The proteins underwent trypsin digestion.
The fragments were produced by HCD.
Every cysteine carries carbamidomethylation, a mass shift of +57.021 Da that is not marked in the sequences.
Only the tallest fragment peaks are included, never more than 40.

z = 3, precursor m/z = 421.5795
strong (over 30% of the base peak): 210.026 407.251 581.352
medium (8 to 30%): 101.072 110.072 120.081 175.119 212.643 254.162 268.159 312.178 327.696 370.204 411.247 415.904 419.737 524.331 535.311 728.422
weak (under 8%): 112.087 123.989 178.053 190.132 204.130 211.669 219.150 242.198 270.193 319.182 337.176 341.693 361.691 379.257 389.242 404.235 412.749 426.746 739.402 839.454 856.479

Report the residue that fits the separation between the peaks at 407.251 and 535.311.
The gap comes to 128.060. The residue that fits is glutamine (Q), residue mass 128.059.

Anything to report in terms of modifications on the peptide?
No modification to report.

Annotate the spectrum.
101.072  Imm-Q
110.072  Imm-H
112.087  Imm-R-NH3
120.081  Imm-F
175.119  y1
204.130  b3 2+
242.198  a2
268.159  b4 2+
270.193  b2
312.178  y2
341.693  b5 2+
361.691  b6-NH3 2+
370.204  b6 2+
379.257  a3
389.242  b3-H2O
407.251  b3
411.247  y3
415.904  p-NH3 3+
426.746  b7 2+
524.331  y4
535.311  b4
581.352  y5
728.422  y6
739.402  b6
839.454  y7-NH3
856.479  y7

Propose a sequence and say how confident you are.
1. RIHQFGIVHR | 0.99

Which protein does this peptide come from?
Cell division cycle 7-related protein kinase (CDC7, O00311), residues 167 to 176.